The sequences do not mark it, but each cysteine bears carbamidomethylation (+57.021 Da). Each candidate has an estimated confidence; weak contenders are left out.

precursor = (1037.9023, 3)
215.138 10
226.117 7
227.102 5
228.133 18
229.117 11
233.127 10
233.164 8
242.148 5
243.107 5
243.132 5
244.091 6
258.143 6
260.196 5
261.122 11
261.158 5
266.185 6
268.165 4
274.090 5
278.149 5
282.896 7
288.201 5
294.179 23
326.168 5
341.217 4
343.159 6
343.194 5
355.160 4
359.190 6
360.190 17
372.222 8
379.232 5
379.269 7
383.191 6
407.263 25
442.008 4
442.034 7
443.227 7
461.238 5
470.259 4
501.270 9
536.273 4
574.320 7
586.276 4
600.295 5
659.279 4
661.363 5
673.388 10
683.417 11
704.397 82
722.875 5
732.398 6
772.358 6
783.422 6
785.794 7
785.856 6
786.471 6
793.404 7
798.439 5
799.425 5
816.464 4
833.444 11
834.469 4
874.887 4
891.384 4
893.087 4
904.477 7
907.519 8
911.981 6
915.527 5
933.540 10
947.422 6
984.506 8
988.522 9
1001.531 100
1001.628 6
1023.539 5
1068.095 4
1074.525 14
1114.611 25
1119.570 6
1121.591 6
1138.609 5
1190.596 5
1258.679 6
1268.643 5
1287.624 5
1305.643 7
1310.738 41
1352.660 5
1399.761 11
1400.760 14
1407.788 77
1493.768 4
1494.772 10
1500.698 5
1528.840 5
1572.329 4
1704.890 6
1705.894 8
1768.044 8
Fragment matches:
ion	m/z
y6	661.363
y7 +A	732.398
y8 +T	833.444
y9 +A	904.477
y10 +P	1001.531
y10++	501.270
y11 +I	1114.611
y13 +PV	1310.738
y14 +P	1407.788
y14++	704.397
b2 +LF	261.158
b7	834.469
b8 +V	933.540
b14	1704.890
y10-NH3	984.506
b7-H2O	816.464
b8-H2O	915.527
a2	233.164
internal TL	215.138
internal PY-CO	233.127
internal QN	243.107
internal GLS	258.143
internal PY	261.122
internal PPV	294.179
internal ATGL	343.194
internal TGLS	359.190
internal PYV	360.190
internal PPVI	407.263
internal PYVT	461.238
internal PYVTL	574.320
internal PYVTLV	673.388
b14 isotope	1705.894
Plausible peptides:
- LFPYVTLVLTEQNWPPVIPATATGLSQR (prob. 0.90)
Modified residues: none
Monoisotopic mass: 3110.6805 Da
Precursor error: +1.5 ppm
Intensity explained: 57%
Protein match: Protein FAM151A (FAM151A, A0A671XTI7)
Location: 389-416

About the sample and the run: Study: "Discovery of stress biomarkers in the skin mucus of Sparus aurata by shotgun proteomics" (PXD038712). Sample: Sparus aurata. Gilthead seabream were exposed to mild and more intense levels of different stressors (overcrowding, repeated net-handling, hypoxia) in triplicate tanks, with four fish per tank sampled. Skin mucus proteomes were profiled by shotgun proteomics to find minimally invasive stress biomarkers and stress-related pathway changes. The sample: material: skin mucus; treatment: hypoxia. The protein sample was treated with trypsin for digestion. Acquisition instrument: Q Exactive.